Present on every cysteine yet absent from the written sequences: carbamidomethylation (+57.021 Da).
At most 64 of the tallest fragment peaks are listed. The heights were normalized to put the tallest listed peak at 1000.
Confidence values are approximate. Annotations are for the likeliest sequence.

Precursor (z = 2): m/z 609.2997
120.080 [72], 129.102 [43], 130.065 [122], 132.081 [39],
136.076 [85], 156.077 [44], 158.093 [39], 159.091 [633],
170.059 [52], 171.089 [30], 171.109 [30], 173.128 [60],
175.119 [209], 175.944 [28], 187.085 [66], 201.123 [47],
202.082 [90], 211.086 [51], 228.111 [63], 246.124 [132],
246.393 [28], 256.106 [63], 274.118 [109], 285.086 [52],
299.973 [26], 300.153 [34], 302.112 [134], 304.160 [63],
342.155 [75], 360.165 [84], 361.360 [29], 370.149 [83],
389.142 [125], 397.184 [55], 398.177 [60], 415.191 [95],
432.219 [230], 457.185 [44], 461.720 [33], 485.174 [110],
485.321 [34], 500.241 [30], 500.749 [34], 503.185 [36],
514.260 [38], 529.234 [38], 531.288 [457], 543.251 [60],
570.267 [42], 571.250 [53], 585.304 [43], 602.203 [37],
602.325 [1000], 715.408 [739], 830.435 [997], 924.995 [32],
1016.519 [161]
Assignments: 602.33 [y5+], 830.44 [y7+], 715.41 [y6+], 159.09 [immonium W], 531.29 [y4+], 432.22 [y3+], 175.12 [y1+], 1016.52 [y8+], 302.11 [internal-WD], 246.12 [internal-SW-CO], 389.14 [internal-SWD], 485.17 [b5-H2O+], 274.12 [internal-SW], 415.19 [y3-NH3+], 202.08 [b3+], 370.15 [b4-H2O+], 304.16 [y2+], 256.11 [internal-SW-H2O], 585.30 [y5-NH3+], 158.09 [y1-NH3+], 514.26 [y4-NH3+], 503.19 [b5+], 300.15 [internal-DLA]
Rank 1: GGSWDLAVQER
Estimated probability: 0.99
Next best: none close
Formula: C52H80N16O18 | Explained intensity: 77% | Bond coverage: 8 of 10 | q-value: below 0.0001 | Taxon: Homo sapiens | Precursor neutral mass: 1216.585 Da | Peptide ends: one end was not made by the enzyme | Order taken from the database: G1-S3

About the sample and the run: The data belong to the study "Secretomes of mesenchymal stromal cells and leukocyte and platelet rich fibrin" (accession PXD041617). Organism of origin: Homo sapiens. The study compares the secreted proteome of human bone marrow mesenchymal stromal cells with that of leukocyte- and platelet-rich fibrin, an established growth-factor therapy, in the context of wound healing and regeneration. Conditioned media from three donors per group were analysed by label-free quantitative proteomics, with an additional pooled sample per group. Recorded for this sample: material: L-PRF conditioned medium; extract: conditioned medium, 3 kDa ultrafiltration. Digested with trypsin. Acquired on LTQ Orbitrap Elite with HCD.